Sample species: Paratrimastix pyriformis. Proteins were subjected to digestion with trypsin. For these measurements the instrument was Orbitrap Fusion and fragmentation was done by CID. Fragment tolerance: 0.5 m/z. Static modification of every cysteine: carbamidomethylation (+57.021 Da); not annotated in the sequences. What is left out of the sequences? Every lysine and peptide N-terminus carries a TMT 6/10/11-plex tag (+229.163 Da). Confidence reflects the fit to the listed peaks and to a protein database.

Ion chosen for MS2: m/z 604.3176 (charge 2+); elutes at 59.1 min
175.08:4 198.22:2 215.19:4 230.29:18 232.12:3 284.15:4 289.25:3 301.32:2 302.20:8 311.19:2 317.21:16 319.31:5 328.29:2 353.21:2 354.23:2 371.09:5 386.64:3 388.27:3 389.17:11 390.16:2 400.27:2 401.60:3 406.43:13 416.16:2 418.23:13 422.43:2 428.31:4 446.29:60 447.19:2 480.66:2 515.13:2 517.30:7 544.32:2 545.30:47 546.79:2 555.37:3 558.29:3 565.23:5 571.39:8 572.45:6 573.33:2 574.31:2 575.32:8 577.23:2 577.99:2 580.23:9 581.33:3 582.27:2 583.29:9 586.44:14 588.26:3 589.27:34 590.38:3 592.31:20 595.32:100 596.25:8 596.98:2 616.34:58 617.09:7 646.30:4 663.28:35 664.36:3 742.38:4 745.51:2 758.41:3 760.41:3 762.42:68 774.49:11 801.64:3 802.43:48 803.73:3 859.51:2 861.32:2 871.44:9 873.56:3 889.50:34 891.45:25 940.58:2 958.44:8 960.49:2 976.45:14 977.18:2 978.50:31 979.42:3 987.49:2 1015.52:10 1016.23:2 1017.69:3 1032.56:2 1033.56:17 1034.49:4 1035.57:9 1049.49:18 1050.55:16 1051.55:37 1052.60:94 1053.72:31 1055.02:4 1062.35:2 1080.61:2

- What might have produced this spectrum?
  {"SEVAWSSGR": "99%"}

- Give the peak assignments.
  y1 = 175.08, y2 = 232.12, y3 = 319.31, y5 = 592.31, y6 = 663.28, y7 = 762.42, y8 = 891.45, b1 = 317.21, b2 = 446.29, b3 = 545.30, b4 = 616.34, b5 = 802.43, b6 = 889.50, b7 = 976.45, b8 = 1033.56, y2-NH3 = 215.19, y3-NH3 = 302.20, y4-H2O = 388.27, y4-NH3 = 389.17, y5-H2O = 574.31, y5-NH3 = 575.32, y6-NH3 = 646.30, b2-H2O = 428.31, b6-H2O = 871.44, b7-H2O = 958.44, b8-H2O = 1015.52, a1 = 289.25, a2 = 418.23, a3 = 517.30, a5 = 774.49, p-H2O(2+) = 595.32, y4-NH3 M+1 = 390.16, b2 M+1 = 447.19, y6 M+1 = 664.36, b8 M+1 = 1034.49